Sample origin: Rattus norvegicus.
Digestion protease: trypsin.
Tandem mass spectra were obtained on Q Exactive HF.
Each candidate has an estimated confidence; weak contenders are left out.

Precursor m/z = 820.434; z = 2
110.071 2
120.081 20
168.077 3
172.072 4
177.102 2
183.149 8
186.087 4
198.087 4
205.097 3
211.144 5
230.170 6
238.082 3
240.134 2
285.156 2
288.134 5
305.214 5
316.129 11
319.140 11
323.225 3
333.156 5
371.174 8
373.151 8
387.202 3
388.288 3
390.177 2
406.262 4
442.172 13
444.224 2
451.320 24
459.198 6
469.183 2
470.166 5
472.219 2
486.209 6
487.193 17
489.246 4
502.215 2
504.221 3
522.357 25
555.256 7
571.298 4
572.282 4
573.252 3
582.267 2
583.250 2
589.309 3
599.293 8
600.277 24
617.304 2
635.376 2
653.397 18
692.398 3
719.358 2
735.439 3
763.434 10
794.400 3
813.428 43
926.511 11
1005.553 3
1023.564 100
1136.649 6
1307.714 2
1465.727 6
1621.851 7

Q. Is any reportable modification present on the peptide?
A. Yes. To report: carbamidomethylation on C9 and a TMTpro tag on K12.

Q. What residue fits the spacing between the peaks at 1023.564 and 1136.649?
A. The spacing comes out at 113.085. That corresponds to leucine or isoleucine (L/I), residue mass 113.084.

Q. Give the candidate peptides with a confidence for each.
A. QGFGNLPIC(cam)MAK(tmtpro) (0.99)

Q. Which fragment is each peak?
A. 120.081 (immonium F) | 168.077 (b2-H2O) | 172.072 (internal GN) | 177.102 (internal GF-CO) | 183.149 (internal LP-CO) | 186.087 (b2) | 205.097 (internal GF) | 211.144 (internal LP) | 285.156 (internal GNL) | 305.214 (tag ion) | 316.129 (b3-NH3) | 319.140 (internal FGN) | 333.156 (b3) | 371.174 (internal PIC(cam)) | 373.151 (b4-NH3) | 390.177 (b4) | 451.320 (y1) | 486.209 (b5-H2O) | 487.193 (b5-NH3) | 502.215 (internal PIC(cam)M) | 504.221 (b5) | 522.357 (y2) | 573.252 (internal PIC(cam)MA) | 589.309 (a6) | 599.293 (b6-H2O) | 600.277 (b6-NH3) | 617.304 (b6) | 653.397 (y3) | 813.428 (y4) | 926.511 (y5) | 1023.564 (y6) | 1136.649 (y7) | 1307.714 (y9)

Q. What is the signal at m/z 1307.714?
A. The signal at m/z 1307.714 is annotated y9: the last 9 residues (GNLPICMAK), charge 1+.